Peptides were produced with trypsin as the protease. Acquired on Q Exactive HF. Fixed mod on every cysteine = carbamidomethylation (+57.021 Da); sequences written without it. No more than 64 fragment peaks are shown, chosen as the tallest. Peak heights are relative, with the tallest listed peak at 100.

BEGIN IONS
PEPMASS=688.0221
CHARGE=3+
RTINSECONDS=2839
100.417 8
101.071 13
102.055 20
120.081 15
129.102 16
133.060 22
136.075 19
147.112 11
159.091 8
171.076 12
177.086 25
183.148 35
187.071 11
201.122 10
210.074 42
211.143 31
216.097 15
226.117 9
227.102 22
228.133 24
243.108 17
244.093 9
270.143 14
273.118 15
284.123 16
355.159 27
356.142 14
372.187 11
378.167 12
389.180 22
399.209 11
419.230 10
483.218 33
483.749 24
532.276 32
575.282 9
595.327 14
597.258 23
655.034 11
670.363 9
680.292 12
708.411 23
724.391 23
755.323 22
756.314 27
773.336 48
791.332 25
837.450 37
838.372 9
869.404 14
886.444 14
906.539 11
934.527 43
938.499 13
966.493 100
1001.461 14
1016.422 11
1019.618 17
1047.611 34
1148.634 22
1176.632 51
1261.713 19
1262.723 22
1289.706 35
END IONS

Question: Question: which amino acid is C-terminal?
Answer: Glycine, symbol G.

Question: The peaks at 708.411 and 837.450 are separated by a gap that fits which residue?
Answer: The gap equals 129.039 and corresponds to glutamate (E), which has a residue mass of 129.043.

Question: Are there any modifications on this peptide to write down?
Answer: No reportable modification.

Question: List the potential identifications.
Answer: NQRPVIEEPIIPEGAQNTG (very strong, 99%)

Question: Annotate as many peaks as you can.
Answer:
177.086 y2 +TG
773.336 y8
243.108 b2 +NQ
399.209 b3 +R
595.327 b5 +PV
708.411 b6 +I
837.450 b7 +E
419.230 b7++
966.493 b8 +E
483.749 b8++
532.276 b9++ +P
1176.632 b10 +I
1289.706 b11 +I
273.118 y3-H2O
755.323 y8-H2O
756.314 y8-NH3
869.404 y9-NH3
938.499 a8
1148.634 a10
1261.713 a11
284.123 int(PEG)
355.159 int(PEGA)
356.142 int(EEP)
483.218 int(PEGAQ)
597.258 int(PEGAQN)
101.071 Q immonium
102.055 E immonium
1262.723 a11 isotope

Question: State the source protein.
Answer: Uncharacterized protein LOC116303478 isoform X1 (LOC116303478, A0A6P8IRM0, Actinia tenebrosa), residues 84 to 102.

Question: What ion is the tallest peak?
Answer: The ion at m/z 966.493 is b8, corresponding to the first 8 residues (NQRPVIEE), charge 1+.